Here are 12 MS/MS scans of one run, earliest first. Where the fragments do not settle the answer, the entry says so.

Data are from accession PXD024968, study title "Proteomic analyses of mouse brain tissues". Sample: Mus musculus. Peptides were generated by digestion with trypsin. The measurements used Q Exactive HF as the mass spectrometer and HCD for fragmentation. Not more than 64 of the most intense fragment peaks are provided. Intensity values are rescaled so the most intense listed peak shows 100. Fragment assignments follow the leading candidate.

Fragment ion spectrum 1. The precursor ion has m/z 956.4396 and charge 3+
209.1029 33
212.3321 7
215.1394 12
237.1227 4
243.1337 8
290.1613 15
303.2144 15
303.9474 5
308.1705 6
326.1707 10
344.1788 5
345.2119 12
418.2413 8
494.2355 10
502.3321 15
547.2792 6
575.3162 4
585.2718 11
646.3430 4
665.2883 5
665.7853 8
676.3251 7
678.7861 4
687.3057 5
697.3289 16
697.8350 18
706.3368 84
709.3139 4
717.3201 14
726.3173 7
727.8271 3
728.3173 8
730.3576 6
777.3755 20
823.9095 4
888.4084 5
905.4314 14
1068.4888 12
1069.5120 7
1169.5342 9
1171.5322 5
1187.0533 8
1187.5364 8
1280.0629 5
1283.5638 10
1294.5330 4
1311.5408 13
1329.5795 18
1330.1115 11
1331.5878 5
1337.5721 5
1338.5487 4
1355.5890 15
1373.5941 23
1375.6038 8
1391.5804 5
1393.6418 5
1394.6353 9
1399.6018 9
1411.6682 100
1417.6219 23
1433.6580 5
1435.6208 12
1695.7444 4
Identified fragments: b2 = 209.1029, b3-H2O = 290.1613, b3 = 308.1705, y3 = 345.2119, b5 = 494.2355, y6 = 646.3430, b8 = 777.3755, b9-H2O = 888.4084, y10 = 1069.5120, b11 = 1171.5322, y21 2+ = 1187.0533, y23 2+ = 1280.0629, p 2+ = 1433.6580, y15 = 1695.7444
Leading candidate: HAVGEPVSEQHWSSEHSAQHATEPTK via the M+1 peak
Conf.: 75%
Lower-ranked matches: HAVGEPVSEQ(+0.98)HWSSEHSAQHATEPTK 5%
Deamidation and a 13C precursor both add about 1 Da.
Measured neutral mass: 2866.297 Da (M+1 peak)

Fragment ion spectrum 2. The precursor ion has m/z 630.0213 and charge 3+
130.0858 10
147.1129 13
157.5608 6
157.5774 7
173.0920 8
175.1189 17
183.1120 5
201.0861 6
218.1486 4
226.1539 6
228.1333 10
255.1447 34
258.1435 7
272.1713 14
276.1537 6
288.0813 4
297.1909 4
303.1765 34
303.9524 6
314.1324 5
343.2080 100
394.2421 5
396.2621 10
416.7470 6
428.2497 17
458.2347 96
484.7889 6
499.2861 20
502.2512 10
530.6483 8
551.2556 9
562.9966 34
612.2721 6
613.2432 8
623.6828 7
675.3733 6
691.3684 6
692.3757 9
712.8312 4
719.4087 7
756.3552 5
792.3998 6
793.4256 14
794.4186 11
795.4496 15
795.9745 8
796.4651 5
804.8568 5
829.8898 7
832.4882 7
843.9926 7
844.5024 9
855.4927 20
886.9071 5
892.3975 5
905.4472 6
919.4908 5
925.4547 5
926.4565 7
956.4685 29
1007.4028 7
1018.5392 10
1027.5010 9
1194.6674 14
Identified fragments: y1-NH3 = 130.0858, y1 = 147.1129, a2 = 173.0920, b2 = 201.0861, y2-H2O = 258.1435, y2 = 276.1537, y7 2+ = 428.2497, y8 2+ = 484.7889, y4 = 502.2512, y14 3+ = 530.6483, y15 3+ = 562.9966, p-H2O 3+ = 623.6828, b7-H2O = 675.3733, y15 2+ = 843.9926, y7 = 855.4927, b9 = 919.4908, y10 = 1194.6674
Leading candidate: EAPPAKVPEIPKKPEEK via the M+1 peak
Conf.: 85%
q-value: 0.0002 | Measured neutral mass: 1887.042 Da (M+1 peak)

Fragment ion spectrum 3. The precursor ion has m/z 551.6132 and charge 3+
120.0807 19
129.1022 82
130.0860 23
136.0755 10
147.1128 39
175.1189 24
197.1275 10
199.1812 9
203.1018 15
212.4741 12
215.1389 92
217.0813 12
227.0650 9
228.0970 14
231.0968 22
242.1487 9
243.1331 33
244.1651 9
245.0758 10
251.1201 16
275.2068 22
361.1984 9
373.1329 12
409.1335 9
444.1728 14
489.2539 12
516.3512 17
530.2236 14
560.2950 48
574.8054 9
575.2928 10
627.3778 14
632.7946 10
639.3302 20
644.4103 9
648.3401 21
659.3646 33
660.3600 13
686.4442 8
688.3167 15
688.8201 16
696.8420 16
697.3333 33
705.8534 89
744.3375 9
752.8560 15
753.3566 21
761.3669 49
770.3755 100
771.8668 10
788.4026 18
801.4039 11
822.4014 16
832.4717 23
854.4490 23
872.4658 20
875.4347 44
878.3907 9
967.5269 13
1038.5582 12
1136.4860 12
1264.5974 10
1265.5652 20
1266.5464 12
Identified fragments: none made
Leading candidate: no confident match
Measured neutral mass: 1651.818 Da

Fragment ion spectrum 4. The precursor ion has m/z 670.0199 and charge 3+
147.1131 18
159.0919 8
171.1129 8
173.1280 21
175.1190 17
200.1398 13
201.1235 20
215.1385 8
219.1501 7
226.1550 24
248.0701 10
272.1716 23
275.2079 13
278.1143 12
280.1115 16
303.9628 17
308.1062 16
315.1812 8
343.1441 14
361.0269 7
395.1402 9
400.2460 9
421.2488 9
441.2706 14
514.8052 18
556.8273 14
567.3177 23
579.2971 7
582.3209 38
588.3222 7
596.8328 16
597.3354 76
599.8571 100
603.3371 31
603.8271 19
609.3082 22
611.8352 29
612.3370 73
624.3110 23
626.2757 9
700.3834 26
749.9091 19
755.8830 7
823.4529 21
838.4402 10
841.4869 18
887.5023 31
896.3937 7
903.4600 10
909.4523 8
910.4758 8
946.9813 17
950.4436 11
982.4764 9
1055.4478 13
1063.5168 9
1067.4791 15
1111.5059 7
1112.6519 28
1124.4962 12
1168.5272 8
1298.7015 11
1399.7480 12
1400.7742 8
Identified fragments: y1 = 147.1131, imm W = 159.0919, a2 = 173.1280, b2 = 201.1235, y4-NH3 2+ = 272.1716, y2 = 275.2079, b3-H2O = 343.1441, int. SC(+57.02)F = 395.1402, y9 2+ = 556.8273, y10-H2O 2+ = 612.3370, y12 2+ = 700.3834, y13 2+ = 749.9091, y14 2+ = 823.4529, y7 = 887.5023, y15 2+ = 903.4600, y16 2+ = 946.9813, y9 = 1112.6519, y11 = 1298.7015, y12 = 1399.7480
Leading candidate: LSC(+57.02)FVTGEPKPETVWKK via the M+2 peak
Conf.: 99%
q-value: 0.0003 | Measured neutral mass: 2007.038 Da (M+2 peak)

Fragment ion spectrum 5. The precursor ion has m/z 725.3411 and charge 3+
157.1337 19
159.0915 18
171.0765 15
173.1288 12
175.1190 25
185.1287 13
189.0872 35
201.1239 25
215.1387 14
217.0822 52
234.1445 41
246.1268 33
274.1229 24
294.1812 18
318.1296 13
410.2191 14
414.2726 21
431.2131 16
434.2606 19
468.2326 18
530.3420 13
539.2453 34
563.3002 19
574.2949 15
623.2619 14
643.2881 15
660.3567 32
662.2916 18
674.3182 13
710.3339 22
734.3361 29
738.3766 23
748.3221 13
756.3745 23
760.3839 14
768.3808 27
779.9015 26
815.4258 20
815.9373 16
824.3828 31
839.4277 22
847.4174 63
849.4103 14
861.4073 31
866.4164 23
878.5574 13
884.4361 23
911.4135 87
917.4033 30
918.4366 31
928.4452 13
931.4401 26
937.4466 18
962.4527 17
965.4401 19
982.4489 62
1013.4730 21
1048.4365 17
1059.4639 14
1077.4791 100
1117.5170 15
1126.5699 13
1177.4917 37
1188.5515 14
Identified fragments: y1 = 175.1190, y5 = 643.2881, b6 = 674.3182, y6-H2O = 738.3766, y6 = 756.3745, y7-H2O = 866.4164, y7 = 884.4361, b8 = 917.4033, b9 = 1048.4365, y9 = 1126.5699, b10 = 1177.4917
Leading candidate: KMEGDLNEMEIQLNH(+15.99)SNR
Conf.: 35%
Measured neutral mass: 2173.001 Da

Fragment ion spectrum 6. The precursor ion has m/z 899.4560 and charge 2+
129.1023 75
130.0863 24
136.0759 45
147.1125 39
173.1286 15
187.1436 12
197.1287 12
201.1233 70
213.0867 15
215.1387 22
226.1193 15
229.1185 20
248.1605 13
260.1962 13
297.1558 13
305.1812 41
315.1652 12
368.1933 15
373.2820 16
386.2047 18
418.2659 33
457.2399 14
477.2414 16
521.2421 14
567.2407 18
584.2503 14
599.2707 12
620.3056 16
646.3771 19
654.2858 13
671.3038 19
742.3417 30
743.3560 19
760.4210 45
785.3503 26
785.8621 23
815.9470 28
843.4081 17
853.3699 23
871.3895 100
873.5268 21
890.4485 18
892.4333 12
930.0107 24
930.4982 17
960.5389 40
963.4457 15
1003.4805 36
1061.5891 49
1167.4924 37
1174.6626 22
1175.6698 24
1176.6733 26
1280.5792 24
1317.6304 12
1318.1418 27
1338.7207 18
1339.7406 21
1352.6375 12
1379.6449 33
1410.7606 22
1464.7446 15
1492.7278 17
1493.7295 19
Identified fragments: y1-H2O = 129.1023, y1-NH3 = 130.0863, y1 = 147.1125, y2 = 248.1605, y3 = 305.1812, y4 = 418.2659, b9 2+ = 584.2503, p-NH3 2+ = 890.4485, b7 = 892.4333, b9 = 1167.4924, b10 = 1280.5792, b11 = 1379.6449, b12 = 1492.7278, b12 M+1 = 1493.7295
Leading candidate: MRQESFLC(+57.02)DLVIGTK via the M+1 peak
Conf.: 99%
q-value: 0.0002 | Measured neutral mass: 1796.897 Da (M+1 peak)

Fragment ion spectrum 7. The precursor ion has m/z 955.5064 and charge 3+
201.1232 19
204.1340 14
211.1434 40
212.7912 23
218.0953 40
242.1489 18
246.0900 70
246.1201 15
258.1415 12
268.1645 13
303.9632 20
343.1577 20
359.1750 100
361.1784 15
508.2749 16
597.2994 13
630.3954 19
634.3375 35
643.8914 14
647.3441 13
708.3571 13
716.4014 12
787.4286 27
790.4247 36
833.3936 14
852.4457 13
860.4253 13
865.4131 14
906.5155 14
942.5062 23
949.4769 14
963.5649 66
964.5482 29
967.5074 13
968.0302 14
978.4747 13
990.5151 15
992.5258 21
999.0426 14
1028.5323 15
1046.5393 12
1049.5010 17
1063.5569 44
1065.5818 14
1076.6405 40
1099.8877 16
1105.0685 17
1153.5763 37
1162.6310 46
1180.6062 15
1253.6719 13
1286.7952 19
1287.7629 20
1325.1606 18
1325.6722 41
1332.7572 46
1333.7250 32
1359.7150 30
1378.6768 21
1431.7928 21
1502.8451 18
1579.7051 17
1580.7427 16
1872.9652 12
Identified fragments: y2 = 204.1340, a2 = 218.0953, b2 = 246.0900, b3 = 359.1750, y6 = 634.3375, b14-H2O 2+ = 708.3571, y15 2+ = 716.4014, y8 = 790.4247, b9 = 978.4747, y10 = 992.5258, y11-NH3 = 1046.5393, b10 = 1049.5010, y11 = 1063.5569, y12 = 1162.6310, y26 2+ = 1253.6719, y14 = 1332.7572, b28 2+ = 1359.7150, y15 = 1431.7928, y16 = 1502.8451, b19 = 1872.9652
Leading candidate: NMLFSGTNIAAGK(+57.02)AVGIVATTGVSTEIGK
Conf.: 70%
Measured neutral mass: 2863.497 Da

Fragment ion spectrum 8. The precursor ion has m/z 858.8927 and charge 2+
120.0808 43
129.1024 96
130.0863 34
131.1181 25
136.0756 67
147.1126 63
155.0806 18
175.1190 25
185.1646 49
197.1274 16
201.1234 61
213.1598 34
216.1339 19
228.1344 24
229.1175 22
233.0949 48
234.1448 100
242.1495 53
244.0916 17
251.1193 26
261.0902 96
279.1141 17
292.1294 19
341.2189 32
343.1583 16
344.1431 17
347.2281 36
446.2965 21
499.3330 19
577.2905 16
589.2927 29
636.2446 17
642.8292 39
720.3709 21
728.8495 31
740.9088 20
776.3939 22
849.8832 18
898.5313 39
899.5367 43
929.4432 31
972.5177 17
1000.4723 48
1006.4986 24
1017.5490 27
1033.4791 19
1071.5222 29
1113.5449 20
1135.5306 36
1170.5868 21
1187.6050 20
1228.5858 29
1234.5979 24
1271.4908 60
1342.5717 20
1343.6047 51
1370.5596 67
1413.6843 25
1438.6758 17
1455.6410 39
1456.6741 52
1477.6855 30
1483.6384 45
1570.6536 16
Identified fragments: y1-H2O = 129.1024, y1-NH3 = 130.0863, y1 = 147.1126, int. VI-CO = 185.1646, int. IS = 201.1234, int. VI = 213.1598, y2-H2O = 216.1339, int. ID = 229.1175, a2 = 233.0949, y2 = 234.1448, b2 = 261.0902, int. IDD = 344.1431, y3 = 347.2281, y4 = 446.2965, y13 2+ = 728.8495, p-H2O 2+ = 849.8832, y8 = 929.4432, y9 = 1000.4723, y10 = 1113.5449, y11 = 1228.5858, b11 = 1271.4908, y12 = 1343.6047, b12 = 1370.5596, y13-H2O = 1438.6758, a13 = 1455.6410, y13 = 1456.6741, b13 = 1483.6384, b14 = 1570.6536
Leading candidate: MEIDDLASNMEVISK with a sodium ion in place of a proton (+21.982 Da) (unlocalised)
Conf.: 90%
Measured neutral mass: 1715.771 Da

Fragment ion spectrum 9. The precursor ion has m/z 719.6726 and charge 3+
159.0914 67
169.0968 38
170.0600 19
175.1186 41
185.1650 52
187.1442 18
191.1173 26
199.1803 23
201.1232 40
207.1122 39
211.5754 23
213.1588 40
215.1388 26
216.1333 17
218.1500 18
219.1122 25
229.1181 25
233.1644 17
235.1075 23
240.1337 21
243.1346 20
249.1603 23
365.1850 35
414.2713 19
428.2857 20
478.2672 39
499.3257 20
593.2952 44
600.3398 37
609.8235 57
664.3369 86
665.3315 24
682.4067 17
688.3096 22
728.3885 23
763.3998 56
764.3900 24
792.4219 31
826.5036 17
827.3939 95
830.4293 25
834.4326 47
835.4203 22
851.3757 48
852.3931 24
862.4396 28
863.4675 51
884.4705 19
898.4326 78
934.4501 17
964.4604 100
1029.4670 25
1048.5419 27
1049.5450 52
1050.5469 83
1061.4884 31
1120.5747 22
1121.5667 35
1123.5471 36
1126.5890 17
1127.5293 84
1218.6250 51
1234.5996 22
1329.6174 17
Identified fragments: y2-NH3 = 201.1232, b2 = 216.1333, y2 = 218.1500, y3 = 365.1850, y4-CH4SO = 414.2713, y4 = 478.2672, y5 = 593.2952, y6 = 664.3369, b6 = 688.3096, y7-CH4SO = 763.3998, y7 = 827.3939, y8-CH4SO = 834.4326, b7 = 851.3757, y8 = 898.4326, b8 = 964.4604, y9 = 1029.4670, b9 = 1127.5293, b11 = 1329.6174
Leading candidate: SKLDEDYLYMAYADIM(+15.99)AK via the M+1 peak
Conf.: 99%
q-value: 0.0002 | Measured neutral mass: 2155.996 Da (M+1 peak)

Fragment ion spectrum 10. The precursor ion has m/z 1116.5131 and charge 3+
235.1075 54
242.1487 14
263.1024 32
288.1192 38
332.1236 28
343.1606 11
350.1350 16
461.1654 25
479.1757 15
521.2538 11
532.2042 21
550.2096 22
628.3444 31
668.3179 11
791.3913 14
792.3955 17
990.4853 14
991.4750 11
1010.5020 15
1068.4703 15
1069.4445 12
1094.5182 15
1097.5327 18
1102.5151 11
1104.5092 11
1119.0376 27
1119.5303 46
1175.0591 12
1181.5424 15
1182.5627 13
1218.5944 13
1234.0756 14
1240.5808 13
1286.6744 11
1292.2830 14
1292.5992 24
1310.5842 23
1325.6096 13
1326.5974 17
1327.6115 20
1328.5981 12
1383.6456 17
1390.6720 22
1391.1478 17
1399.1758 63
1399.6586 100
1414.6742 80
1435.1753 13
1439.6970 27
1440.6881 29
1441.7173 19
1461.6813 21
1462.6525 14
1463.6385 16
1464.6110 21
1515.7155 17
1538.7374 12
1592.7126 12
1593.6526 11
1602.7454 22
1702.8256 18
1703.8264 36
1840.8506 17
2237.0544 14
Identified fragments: a2 = 235.1075, int. QL = 242.1487, b2 = 263.1024, int. SEA = 288.1192, b3-H2O = 332.1236, int. STPG = 343.1606, b3 = 350.1350, b4-H2O = 461.1654, b4 = 479.1757, y4 = 521.2538, b5-H2O = 532.2042, b5 = 550.2096, y5 = 668.3179, y8 = 1010.5020, y9 = 1097.5327, y20 2+ = 1119.0376, y20 2+ M+1 = 1119.5303, y21-NH3 2+ = 1175.0591, y22 2+ = 1234.0756, y25-H2O 2+ = 1390.6720, y25-NH3 2+ = 1391.1478, y25 2+ = 1399.6586, y12 = 1414.6742, y26 2+ = 1435.1753, y13 = 1515.7155, y14 = 1602.7454, y15 = 1703.8264, y16 = 1840.8506, y20 = 2237.0544
Leading candidate: DFSEAPSFTQ(+0.98)PLADHTSTPGYSTQLFC(+57.02)SVR
Conf.: 85%
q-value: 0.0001 | Measured neutral mass: 3346.517 Da

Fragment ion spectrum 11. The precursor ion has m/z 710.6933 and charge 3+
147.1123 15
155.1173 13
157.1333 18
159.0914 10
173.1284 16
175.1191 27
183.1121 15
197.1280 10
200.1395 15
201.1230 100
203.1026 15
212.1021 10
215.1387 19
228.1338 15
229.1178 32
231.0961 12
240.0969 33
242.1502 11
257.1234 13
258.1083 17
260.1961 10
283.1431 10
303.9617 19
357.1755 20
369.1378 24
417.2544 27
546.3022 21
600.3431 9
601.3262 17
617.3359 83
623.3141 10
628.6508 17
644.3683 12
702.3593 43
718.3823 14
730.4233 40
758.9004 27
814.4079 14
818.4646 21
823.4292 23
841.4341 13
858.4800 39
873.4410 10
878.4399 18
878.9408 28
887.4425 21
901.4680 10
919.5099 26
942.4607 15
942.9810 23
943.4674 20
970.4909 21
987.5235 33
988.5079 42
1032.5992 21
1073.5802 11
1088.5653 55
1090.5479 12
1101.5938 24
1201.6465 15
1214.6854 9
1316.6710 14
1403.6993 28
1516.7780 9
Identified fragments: y1 = 175.1191, int. LT-H2O = 197.1280, a2 = 201.1230, int. TE-CO = 203.1026, int. LT = 215.1387, b2 = 229.1178, int. TE = 231.0961, int. QE-H2O = 240.0969, int. LQ = 242.1502, int. QQ = 257.1234, int. QE = 258.1083, b3 = 357.1755, y4 = 417.2544, y5 = 546.3022, y11 2+ = 601.3262, y6 = 617.3359, y13 2+ = 702.3593, y7 = 730.4233, y14 2+ = 758.9004, b7 = 814.4079, y15 2+ = 823.4292, y8 = 858.4800, y16-H2O 2+ = 878.4399, y16-NH3 2+ = 878.9408, y16 2+ = 887.4425, y17-H2O 2+ = 942.4607, y17-NH3 2+ = 942.9810, y9-NH3 = 970.4909, y9 = 987.5235, y10 = 1088.5653, y11 = 1201.6465, y12 = 1316.6710, y13 = 1403.6993, y14 = 1516.7780
Leading candidate: N(+0.98)LQQEISDLTEQIAEGGKR
Conf.: 60%
Lower-ranked matches: NLQ(+0.98)QEISDLTEQIAEGGKR 35%
Localization is not certain.
Measured neutral mass: 2129.058 Da

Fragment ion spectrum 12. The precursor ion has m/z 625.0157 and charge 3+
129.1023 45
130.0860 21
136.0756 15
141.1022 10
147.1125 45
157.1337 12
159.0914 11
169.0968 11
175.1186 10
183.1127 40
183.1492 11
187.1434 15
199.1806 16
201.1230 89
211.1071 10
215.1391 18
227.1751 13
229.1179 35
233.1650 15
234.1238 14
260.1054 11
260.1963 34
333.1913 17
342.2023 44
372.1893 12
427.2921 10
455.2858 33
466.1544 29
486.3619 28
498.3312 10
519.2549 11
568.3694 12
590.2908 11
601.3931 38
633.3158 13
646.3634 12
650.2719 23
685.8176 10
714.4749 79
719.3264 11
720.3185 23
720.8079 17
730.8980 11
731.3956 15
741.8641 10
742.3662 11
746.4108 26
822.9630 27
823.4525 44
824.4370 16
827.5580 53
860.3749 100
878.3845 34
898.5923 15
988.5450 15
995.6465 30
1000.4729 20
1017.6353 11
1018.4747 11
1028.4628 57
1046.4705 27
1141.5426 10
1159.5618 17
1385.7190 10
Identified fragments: y1-H2O = 129.1023, y1-NH3 = 130.0860, int. PA-CO = 141.1022, y1 = 147.1125, int. PA = 169.0968, y3 2+ = 187.1434, int. IL-CO = 199.1806, a2 = 201.1230, b2-H2O = 211.1071, int. IL = 227.1751, b2 = 229.1179, y2 = 260.1963, int. ILD = 342.2023, int. ILDL = 455.2858, int. DNVD(+21.98) = 466.1544, y4 = 486.3619, y9 2+ = 498.3312, y5 = 601.3931, y6 = 714.4749, y13 2+ = 730.8980, y13 2+ M+1 = 731.3956, y15 2+ = 822.9630, y7 = 827.5580, b8-H2O = 860.3749, b8 = 878.3845, y8 = 898.5923, y9 = 995.6465, a10 = 1018.4747, b10-H2O = 1028.4628, b10 = 1046.4705, b11-H2O = 1141.5426, b11 = 1159.5618
Leading candidate: EVALDNVDPAILDLIIK and a sodium ion in place of a proton (+21.982 Da), position not fixed by the fragments
Conf.: 90%
Measured neutral mass: 1872.025 Da